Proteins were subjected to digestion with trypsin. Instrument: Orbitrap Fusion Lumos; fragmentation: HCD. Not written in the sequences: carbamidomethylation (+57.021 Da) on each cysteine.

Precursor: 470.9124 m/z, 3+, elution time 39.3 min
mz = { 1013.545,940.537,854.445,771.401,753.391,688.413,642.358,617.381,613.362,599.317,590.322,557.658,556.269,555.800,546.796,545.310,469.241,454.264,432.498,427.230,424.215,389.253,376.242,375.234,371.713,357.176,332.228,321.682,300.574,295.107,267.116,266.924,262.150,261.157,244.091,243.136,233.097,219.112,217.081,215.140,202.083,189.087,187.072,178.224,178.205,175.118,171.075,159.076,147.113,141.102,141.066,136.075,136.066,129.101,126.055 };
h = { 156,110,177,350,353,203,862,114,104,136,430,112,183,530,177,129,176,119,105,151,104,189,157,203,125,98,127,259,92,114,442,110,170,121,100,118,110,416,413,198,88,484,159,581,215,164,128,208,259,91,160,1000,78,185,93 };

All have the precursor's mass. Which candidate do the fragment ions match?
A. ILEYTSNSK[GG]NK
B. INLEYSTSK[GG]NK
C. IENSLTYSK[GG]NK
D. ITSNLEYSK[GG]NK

Selected: C, IENSLTYSK[GG]NK.

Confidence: 0.99
Annotated peaks: 129.101 y(1)-H2O+, 136.075 Y immonium, 147.113 y(1)+, 215.140 a(2)+, 243.136 b(2)+, 261.157 y(2)+, 357.176 b(3)+, 590.322 y(4)+, 753.391 y(5)+, 854.445 y(6)+